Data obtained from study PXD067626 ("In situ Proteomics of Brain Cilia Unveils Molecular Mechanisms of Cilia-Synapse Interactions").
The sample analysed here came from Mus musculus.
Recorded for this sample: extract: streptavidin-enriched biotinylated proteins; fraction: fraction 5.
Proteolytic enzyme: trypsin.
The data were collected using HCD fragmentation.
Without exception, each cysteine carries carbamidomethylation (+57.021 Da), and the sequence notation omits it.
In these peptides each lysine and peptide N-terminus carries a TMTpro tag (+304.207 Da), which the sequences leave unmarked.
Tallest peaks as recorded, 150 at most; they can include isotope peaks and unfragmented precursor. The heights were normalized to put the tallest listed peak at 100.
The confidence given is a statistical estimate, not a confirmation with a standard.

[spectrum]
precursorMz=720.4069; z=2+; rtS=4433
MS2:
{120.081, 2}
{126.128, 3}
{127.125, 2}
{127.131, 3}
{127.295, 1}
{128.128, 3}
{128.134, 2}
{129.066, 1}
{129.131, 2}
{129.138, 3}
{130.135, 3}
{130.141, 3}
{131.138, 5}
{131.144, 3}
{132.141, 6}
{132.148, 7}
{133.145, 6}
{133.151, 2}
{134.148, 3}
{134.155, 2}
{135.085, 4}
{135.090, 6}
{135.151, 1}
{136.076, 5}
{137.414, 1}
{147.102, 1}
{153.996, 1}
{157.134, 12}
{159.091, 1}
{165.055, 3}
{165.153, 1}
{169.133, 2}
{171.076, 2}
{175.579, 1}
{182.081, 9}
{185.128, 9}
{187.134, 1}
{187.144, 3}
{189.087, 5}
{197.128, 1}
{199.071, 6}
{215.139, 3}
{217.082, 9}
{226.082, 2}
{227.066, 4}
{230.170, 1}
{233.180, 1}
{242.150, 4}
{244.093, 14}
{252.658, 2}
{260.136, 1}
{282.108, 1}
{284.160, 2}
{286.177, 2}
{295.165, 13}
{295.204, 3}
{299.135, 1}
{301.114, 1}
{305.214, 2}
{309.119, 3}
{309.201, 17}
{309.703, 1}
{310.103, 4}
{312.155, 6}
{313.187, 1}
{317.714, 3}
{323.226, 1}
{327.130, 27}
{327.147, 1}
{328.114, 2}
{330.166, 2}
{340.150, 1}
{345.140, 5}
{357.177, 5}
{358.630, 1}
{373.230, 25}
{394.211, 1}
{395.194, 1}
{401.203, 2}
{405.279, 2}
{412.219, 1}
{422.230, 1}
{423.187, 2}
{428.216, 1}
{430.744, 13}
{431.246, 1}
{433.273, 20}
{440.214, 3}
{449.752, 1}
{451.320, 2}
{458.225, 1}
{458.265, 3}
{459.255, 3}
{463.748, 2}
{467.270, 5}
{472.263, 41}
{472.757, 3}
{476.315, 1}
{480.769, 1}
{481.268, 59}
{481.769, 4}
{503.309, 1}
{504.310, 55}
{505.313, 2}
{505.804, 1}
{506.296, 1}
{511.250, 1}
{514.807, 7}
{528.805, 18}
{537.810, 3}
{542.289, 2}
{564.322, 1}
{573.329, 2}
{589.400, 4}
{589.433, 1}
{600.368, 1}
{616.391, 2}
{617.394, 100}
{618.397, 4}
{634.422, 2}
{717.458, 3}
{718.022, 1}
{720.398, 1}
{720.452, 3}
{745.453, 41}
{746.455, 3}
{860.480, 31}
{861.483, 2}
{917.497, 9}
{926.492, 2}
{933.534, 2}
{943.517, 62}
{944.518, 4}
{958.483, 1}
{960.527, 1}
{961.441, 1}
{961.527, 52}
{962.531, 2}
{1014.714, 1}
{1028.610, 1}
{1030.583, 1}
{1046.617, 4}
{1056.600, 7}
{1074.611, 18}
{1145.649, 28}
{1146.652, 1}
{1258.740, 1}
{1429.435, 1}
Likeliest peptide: QALQDTLALY (prob. 0.99)
Modifications: only the fixed ones | Chemical formula: C59[13C]7H107N13[15N]2O20 | Calculated mass: 1438.7992 Da | Matched intensity: 67% | Cleavages seen: 9 of 9 | Organism: Mus musculus | Termini: one end was not made by the enzyme | Order not shown by the fragments: none
Fragment annotation:
126.128	reporter ion
127.125	reporter ion
127.131	reporter ion
128.128	reporter ion
128.134	reporter ion
129.131	reporter ion
129.138	reporter ion
130.135	reporter ion
130.141	reporter ion
131.138	reporter ion
131.144	reporter ion
132.141	reporter ion
132.148	reporter ion
133.145	reporter ion
133.151	reporter ion
134.148	reporter ion
134.155	reporter ion
135.151	reporter ion
136.076	Imm-Y
157.134	internal-AL-CO
182.081	y1
185.128	internal-AL
187.144	internal-TL-CO
189.087	internal-DT-CO
197.128	internal-TL-H2O
199.071	internal-DT-H2O
215.139	internal-TL
217.082	internal-DT
242.150	internal-LQ
244.093	internal-QD
286.177	internal-TLA
295.165	y2
305.214	whole tag
312.155	internal-DTL-H2O
313.187	internal-ALQ
327.130	internal-QDT-H2O
330.166	internal-DTL
345.140	internal-QDT
357.177	internal-LQD
401.203	internal-DTLA
405.279	a1
428.216	internal-ALQD
433.273	b1
458.225	internal-LQDT
476.315	a2
504.310	b2
505.313	b2 isotope
589.400	a3
600.368	b3-NH3
617.394	b3
618.397	b3 isotope
717.458	a4
745.453	b4
746.455	b4 isotope
860.480	b5
861.483	b5 isotope
933.534	a6
943.517	b6-H2O
944.518	b6-H2O isotope
961.527	b6
962.531	b6 isotope
1046.617	a7
1056.600	b7-H2O
1074.611	b7
1145.649	b8
1146.652	b8 isotope
1258.740	b9